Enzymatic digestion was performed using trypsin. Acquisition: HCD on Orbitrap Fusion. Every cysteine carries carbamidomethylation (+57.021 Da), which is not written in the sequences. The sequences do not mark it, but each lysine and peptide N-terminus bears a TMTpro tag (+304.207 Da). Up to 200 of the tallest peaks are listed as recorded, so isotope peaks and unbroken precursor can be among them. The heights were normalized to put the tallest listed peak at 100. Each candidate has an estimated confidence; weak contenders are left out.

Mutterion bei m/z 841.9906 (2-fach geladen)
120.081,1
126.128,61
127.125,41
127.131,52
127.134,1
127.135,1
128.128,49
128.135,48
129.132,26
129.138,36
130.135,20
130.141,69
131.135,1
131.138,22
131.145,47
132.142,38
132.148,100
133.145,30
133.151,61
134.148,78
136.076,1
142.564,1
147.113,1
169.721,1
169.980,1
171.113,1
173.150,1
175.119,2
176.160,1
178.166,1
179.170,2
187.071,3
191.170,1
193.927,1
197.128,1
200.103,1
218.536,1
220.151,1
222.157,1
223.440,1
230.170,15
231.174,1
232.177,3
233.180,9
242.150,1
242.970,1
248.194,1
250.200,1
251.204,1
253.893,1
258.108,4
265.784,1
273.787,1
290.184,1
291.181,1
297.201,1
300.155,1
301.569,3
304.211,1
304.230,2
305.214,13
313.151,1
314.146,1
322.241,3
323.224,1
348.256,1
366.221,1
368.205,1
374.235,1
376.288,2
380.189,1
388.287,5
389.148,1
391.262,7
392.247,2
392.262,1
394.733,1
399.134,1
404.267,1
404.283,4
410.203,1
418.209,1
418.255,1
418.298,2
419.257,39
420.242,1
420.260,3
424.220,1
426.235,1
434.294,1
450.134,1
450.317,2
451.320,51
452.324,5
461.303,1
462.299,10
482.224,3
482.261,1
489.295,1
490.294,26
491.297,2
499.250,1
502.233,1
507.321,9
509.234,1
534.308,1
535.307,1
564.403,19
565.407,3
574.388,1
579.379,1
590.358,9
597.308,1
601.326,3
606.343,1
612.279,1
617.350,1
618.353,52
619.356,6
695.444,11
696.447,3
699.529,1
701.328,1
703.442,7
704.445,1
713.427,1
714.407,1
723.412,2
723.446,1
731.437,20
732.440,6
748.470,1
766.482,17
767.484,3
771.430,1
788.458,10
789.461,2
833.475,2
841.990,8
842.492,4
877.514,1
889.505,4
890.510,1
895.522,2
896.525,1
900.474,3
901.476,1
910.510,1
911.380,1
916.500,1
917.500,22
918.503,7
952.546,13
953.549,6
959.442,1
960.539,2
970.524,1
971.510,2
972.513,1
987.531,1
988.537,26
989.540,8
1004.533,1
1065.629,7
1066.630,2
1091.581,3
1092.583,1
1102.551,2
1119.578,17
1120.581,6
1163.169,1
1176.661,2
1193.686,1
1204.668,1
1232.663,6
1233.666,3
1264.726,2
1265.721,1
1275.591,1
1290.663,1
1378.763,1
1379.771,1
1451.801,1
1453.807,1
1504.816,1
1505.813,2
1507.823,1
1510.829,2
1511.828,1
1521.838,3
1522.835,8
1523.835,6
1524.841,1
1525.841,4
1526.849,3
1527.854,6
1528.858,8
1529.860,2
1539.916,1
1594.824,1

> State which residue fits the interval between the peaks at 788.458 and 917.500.
They sit 129.042 apart, and that matches glutamate (E) (residue mass 129.043).

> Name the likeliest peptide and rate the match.
NAQLGEAMIK, probability 99%

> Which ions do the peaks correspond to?
tag reporter (132.148); tag reporter (134.148); tag reporter (130.141); tag reporter (133.151); tag reporter (126.128); b3 (618.353); tag reporter (127.131); y1 (451.320); tag reporter (128.128); tag reporter (128.135); tag reporter (131.145); tag reporter (127.125); b1 (419.257); tag reporter (132.142); tag reporter (129.138); tag reporter (133.145); b2 (490.294); tag reporter (129.132); b7 (988.537); tag reporter (131.138); b6 (917.500); b4 (731.437); tag reporter (130.135); y2 (564.403); y4 (766.482); b8 (1119.578); intact tag (305.214); y6 (952.546); y3 (695.444); b5 (788.458); a2 (462.299); a3 (590.358); precursor(2+) (841.990); b7 13C (989.540); b6 13C (918.503); a1 (391.262); y7 (1065.629); a4 (703.442); b4 13C (732.440); y6 13C (953.549); b3 13C (619.356); b9 (1232.663); b8 13C (1120.581); y1 13C (452.324); a6 (889.505); precursor(2+) 13C (842.492); int(GEA) (258.108); b9 13C (1233.666); y2 13C (565.407); y4 13C (767.484); b1 13C (420.260); b3-NH3 (601.326); b6-NH3 (900.474); a8 (1091.581); int(GE) (187.071); y3 13C (696.447); b5 13C (789.461); y7 13C (1066.630); b7-NH3 (971.510); precursor-NH3(2+) (833.475); b8-NH3 (1102.551); y9 (1264.726); y5 (895.522); y8-NH3 (1176.661); a7 (960.539); b2 13C (491.297); y8 (1193.686); int(AQ) (200.103); int(GEAM) (389.148); b5-NH3 (771.430); y1-NH3 (434.294); b4-NH3 (714.407); b4-H2O (713.427); y9 13C (1265.721); a9 (1204.668); b7-H2O (970.524); b7-NH3 13C (972.513); a6 13C (890.510); y4-H2O (748.470); y5 13C (896.525); b6-NH3 13C (901.476); a4 13C (704.445); int(LG) (171.113); a1 13C (392.262); tag reporter (131.135); int(QL) (242.150); y5-H2O (877.514); tag reporter (127.134); a8 13C (1092.583); int(LGE) (300.155); tag reporter (127.135)

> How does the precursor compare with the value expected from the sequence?
From the calculated m/z, 841.9914, an error of -0.9 ppm follows.

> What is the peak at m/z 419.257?
The peak at m/z 419.257 is assigned to b1, which represents the first residue (N), charge 1+.

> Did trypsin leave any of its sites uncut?
No missed cleavages.

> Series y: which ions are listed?
y1, y2, y3, y4, y5, y6, y7, y8 and y9.